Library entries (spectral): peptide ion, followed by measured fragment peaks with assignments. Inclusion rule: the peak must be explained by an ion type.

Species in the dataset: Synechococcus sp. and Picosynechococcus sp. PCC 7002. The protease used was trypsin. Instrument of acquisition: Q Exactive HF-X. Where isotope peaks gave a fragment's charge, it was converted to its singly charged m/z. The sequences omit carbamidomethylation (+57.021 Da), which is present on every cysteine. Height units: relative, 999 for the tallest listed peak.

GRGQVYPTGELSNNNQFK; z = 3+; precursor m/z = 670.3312
-----
294.181 (87) y(2)
385.170 (146) int. PTGE
422.238 (110) y(3)
470.284 (187) a(5)
498.274 (365) b(5)
536.279 (123) y(4)
633.343 (388) a(6)
661.339 (999) b(6)
747.355 (113) y(6)-NH3
851.401 (401) y(7)
916.460 (168) b(9)
964.466 (113) y(8)
1045.493 (529) b(10)
1251.594 (110) y(11)
-----
Reliability: confident

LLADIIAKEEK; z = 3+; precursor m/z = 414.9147
-----
200.140 (327) int. AK
201.123 (342) int. DI-CO
227.175 (261) b(2)
229.119 (133) int. DI
258.145 (250) y(2)-H2O
276.156 (223) y(2)
342.205 (100) int. DII
385.246 (146) a(4)
387.187 (260) y(3)-H2O
405.196 (164) y(3)
413.241 (180) b(4)
442.266 (113) int. IAKE
458.223 (90) int. AKEE
508.784 (129) y(9)++
533.295 (227) y(4)
604.331 (999) y(5)
699.400 (82) y(6)-H2O
717.414 (963) y(6)
830.494 (200) y(7)
945.521 (275) y(8)
1016.561 (142) y(9)
-----
Reliability: confident

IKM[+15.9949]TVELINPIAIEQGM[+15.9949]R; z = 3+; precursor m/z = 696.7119
-----
282.181 (88) int. PIA
315.177 (87) y(3)-CH4SO
325.186 (70) int. INP
416.236 (72) b(7)++
443.238 (146) y(4)-CH4SO
507.235 (138) y(4)
529.796 (72) b(9)++
572.277 (191) y(5)-CH4SO
589.336 (83) b(5)
636.273 (356) y(5)
685.362 (243) y(6)-CH4SO
718.379 (254) b(6)
749.357 (309) y(6)
756.400 (774) y(7)-CH4SO
820.396 (999) y(7)
831.465 (431) b(7)
869.479 (97) y(8)-CH4SO
933.480 (82) y(8)
944.545 (170) b(8)
966.529 (322) y(9)-CH4SO
1030.530 (384) y(9)
1058.588 (339) b(9)
1080.577 (112) y(10)-CH4SO
1144.568 (96) y(10)
-----
Reliability: confident

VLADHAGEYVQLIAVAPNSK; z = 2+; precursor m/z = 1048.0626
-----
209.102 (55) int. HA
212.103 (61) int. PN
213.160 (44) b(2)
216.134 (49) y(2)-H2O
234.145 (76) y(2)
299.136 (97) int. PNS
324.132 (89) int. ADH
427.231 (58) y(4)-H2O
428.214 (135) y(4)-NH3
445.240 (999) y(4)
498.268 (64) y(5)-H2O
508.289 (93) a(5)
516.277 (593) y(5)
536.284 (139) b(5)
579.323 (56) a(6)
607.321 (188) b(6)
615.348 (136) y(6)
686.381 (238) y(7)
793.381 (122) b(8)
912.565 (53) y(9)
956.444 (117) b(9)
1040.609 (69) y(10)
1055.517 (147) b(10)
1139.680 (53) y(11)
1183.564 (153) b(11)
1296.648 (241) b(12)
1302.737 (89) y(12)
1409.733 (279) b(13)
1480.783 (191) b(14)
1488.795 (271) y(14)
1559.842 (157) y(15)
1579.850 (194) b(15)
1650.874 (237) b(16)
-----
Reliability: confident

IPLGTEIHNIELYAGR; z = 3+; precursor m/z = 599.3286
-----
211.143 (479) b(2)
303.177 (517) y(3)
466.239 (224) y(4)
579.323 (519) y(5)
611.341 (104) b(6)
708.363 (713) y(6)
793.408 (126) y(14)++
821.441 (554) y(7)
935.490 (999) y(8)
1072.561 (435) y(9)
1185.627 (142) y(10)
1472.742 (295) y(13)
-----
Reliability: confident

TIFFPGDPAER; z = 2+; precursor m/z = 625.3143
-----
215.139 (674) b(2)
267.148 (198) int. FF-CO
295.144 (70) int. FF
362.206 (243) b(3)
371.179 (196) y(7)++
472.251 (999) y(4)
644.301 (72) y(6)
741.352 (777) y(7)
888.427 (219) y(8)
1035.483 (366) y(9)
-----
Reliability: confident